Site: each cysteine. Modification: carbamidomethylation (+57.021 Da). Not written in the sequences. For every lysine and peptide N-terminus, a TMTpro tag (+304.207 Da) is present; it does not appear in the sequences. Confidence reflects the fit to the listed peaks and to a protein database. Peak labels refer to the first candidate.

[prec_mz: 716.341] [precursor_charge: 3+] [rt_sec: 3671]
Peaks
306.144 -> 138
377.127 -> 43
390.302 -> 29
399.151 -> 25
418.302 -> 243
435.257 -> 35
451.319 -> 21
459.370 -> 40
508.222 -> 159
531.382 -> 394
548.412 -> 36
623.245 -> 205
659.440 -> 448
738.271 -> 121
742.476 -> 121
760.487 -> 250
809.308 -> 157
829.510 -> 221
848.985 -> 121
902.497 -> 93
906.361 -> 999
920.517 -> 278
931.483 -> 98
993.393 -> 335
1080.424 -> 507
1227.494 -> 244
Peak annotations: y4 508.222; y5 +D 623.245; y6 +D 738.271; y7 +A 809.308; y8 +P 906.361; y9 +S 993.393; y10 +S 1080.424; y11 +F 1227.494; b1 +L 418.302; b2 +L 531.382; b3 +Q 659.440; b4 +T 760.487; b5 +C 920.517; b4-18 742.476; a1 390.302; internal PADD 399.151
ID: LLQTCFSSPADDSMDR
How sure: near certain, 99%
Mods: only the fixed ones
Molecular formula: C83[13C]7H144N22[15N]2O32S2
Calculated monoisotopic mass: 2145.9995 Da
Share of listed intensity explained: 84%
Backbone bonds with an ion: 12 of 15
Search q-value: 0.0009
Source protein: Hsp70-binding protein 1 (HSPBP1, Q9NZL4)
Precursor neutral mass: 2146.001 Da

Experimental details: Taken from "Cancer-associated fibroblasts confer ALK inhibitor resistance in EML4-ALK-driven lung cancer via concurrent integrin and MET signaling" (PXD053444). The biological material was derived from Homo sapiens. Experimental condition: run type: fraction series; extract: whole proteome (no phospho-enrichment); tmt channels: vehicle (DMSO) or ALK inhibitor (AL1), monoculture or coculture with fibroblasts, 4 replicates each; fraction: 15. The digest was prepared with trypsin. Spectra from Q Exactive.